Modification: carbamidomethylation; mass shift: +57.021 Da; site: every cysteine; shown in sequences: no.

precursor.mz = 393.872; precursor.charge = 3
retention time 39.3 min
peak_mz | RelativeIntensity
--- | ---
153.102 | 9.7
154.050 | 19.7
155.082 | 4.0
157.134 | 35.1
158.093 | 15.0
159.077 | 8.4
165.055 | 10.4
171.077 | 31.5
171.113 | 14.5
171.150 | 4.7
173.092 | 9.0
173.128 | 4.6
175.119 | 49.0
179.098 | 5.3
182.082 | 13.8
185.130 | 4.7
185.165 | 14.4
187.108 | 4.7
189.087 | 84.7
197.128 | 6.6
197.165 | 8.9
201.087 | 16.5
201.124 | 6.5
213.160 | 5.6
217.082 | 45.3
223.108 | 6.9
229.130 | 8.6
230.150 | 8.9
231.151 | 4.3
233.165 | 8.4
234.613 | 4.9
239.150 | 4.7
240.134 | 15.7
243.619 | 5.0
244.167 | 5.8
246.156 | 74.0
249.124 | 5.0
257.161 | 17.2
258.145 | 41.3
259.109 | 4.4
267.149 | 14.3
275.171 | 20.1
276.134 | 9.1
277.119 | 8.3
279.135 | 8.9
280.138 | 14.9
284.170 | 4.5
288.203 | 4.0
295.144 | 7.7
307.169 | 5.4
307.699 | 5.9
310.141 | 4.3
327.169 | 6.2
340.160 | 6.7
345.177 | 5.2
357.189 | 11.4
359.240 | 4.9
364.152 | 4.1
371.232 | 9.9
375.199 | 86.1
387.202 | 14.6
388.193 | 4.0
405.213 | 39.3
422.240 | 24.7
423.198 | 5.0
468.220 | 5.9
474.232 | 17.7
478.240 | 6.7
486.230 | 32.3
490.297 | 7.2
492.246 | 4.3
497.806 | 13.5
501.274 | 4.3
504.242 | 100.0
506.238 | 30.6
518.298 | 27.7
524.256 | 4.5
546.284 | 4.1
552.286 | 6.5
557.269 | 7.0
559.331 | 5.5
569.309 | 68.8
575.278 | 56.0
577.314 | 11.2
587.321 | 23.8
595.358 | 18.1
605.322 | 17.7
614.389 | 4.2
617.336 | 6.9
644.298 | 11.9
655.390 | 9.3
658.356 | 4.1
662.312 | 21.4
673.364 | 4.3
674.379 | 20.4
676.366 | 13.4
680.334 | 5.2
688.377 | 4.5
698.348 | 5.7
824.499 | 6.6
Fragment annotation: [(175.119, "y1"), (246.156, "y2"), (375.199, "y3"), (504.242, "y4"), (575.278, "y5"), (662.312, "y6"), (258.145, "b2"), (405.213, "b3"), (518.298, "b4"), (676.366, "b6"), (158.093, "y1-NH3"), (229.130, "y2-NH3"), (357.189, "y3-H2O"), (179.098, "y3-H2O^2"), (486.230, "y4-H2O"), (243.619, "y4-H2O^2"), (557.269, "y5-H2O"), (279.135, "y5-H2O^2"), (644.298, "y6-H2O"), (240.134, "b2-H2O"), (387.202, "b3-H2O"), (501.274, "b4-NH3"), (587.321, "b5-H2O"), (658.356, "b6-H2O"), (230.150, "a2"), (159.077, "int SA"), (173.092, "int AE-CO"), (173.128, "int LS-CO"), (201.087, "int AE"), (201.124, "int LS"), (249.124, "int EF-CO"), (259.109, "int EF-H2O"), (277.119, "int EF")]
Candidate sequences:
- KEFLSAEEAR	0.99
Elemental formula: C51H82N14O18 | Explained intensity: 48% | Cleavages seen: 8 of 9 | Protein match: Uncharacterized protein aq_2134 (aq_2134, O67892) | Position in protein: 43-52 | Protein's organism: Aquifex aeolicus | Measured neutral mass: 1178.594 Da

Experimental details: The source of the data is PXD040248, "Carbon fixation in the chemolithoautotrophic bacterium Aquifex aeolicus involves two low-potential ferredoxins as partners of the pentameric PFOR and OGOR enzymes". Organism(s): Aquifex aeolicus. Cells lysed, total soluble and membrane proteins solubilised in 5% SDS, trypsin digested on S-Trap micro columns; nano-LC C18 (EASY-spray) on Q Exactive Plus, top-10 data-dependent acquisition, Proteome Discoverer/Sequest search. Sample conditions: strain: VF5; material: cells; medium: SME mineral medium with thiosulfate under H2/CO2; time: late exponential phase; extract: total protein extract (5% SDS), S-Trap digestion. Proteins were cut into peptides with trypsin. Precursors were fragmented using HCD.